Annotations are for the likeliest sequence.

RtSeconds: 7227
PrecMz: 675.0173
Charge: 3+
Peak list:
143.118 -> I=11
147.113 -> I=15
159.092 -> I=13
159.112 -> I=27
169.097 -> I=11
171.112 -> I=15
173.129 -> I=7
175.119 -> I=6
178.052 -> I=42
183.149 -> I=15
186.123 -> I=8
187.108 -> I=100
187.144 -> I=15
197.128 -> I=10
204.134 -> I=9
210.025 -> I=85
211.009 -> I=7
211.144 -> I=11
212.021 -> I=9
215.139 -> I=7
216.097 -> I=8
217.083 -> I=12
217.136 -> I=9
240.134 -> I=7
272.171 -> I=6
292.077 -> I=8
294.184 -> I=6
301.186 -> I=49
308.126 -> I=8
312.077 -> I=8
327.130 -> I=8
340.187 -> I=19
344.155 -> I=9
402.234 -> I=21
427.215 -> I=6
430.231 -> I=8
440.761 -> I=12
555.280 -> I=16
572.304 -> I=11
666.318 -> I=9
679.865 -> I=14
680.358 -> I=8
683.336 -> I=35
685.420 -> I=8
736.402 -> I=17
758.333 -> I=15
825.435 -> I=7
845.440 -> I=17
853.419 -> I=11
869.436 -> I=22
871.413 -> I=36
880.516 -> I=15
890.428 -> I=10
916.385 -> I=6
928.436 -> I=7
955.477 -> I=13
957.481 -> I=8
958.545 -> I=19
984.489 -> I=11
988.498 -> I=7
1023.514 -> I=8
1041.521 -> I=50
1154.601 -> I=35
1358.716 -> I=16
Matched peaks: 147.113: y1 +K | 204.134: y2 +G | 301.186: y3 +P | 402.234: y4 +T | 685.420: y7 +GLI | 1358.716: y13 | 679.865: y13^2 | 736.402: y14^2 +I | 845.440: y16^2 +SM | 955.477: y18^2 +GY | 171.112: b2 +IG | 186.123: y2-H2O | 187.108: y2-NH3 | 853.419: b16-NH3^2 | 143.118: a2 | 308.126: int(GYS)
Sequences that fit:
  IGYSMITDAEEKGLITPGK, probability 99%
Modified residues: none
Matched intensity: 31%
Bonds covered: 10 of 18
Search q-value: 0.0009
Source protein: Cysteine synthase, chloroplastic/chromoplastic (OASB, P47999)
Position in protein: 119-137
Measured neutral mass: 2022.030 Da
Residues whose order the peaks leave open: S4-M5, T7-K12, G13-I15

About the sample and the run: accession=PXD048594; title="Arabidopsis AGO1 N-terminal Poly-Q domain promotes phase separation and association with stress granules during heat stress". Taxonomy: Arabidopsis thaliana. Peptides were produced with trypsin as the protease. Instrument = Q Exactive Plus.